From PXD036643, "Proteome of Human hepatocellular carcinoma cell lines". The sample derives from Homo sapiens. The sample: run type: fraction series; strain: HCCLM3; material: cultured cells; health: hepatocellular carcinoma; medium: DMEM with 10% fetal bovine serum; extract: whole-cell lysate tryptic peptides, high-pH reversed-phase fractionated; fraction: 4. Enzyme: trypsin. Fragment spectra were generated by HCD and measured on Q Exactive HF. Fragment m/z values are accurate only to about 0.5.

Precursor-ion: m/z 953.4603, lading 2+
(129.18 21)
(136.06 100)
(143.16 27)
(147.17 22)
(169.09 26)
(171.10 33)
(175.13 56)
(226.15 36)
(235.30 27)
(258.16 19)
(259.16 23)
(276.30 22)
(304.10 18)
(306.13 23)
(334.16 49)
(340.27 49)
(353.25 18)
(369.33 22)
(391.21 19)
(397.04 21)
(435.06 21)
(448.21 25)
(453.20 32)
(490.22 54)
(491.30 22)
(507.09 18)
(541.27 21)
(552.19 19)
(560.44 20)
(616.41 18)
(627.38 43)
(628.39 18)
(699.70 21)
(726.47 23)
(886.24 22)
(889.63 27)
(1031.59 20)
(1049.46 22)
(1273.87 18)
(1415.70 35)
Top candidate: AVYAPQNIYC[Carbamidomethyl]VHVDEK
Conf.: 99%
Chemical formula: C85H128N22O26S
Monoisotopic mass: 1904.9091 Da
Explained intensity: 52%
Backbone bonds with an ion: 10 of 15
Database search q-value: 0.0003
Measured neutral mass: 1904.906 Da
Stretches of unproven order: A1-V2, A4-I8
Annotated peaks:
imm. Y 136.06
y4 490.22
b3 334.16
y5 627.38
b2 171.10
a2 143.16
a3 306.13
y6 726.47
y2-17 259.16
y2 276.30
y8 1049.46
y4 13C 491.30
y1 147.17
y7 886.24
y1-18 129.18
y8-18 1031.59
y3 391.21
y2-18 258.16
y5 13C 628.39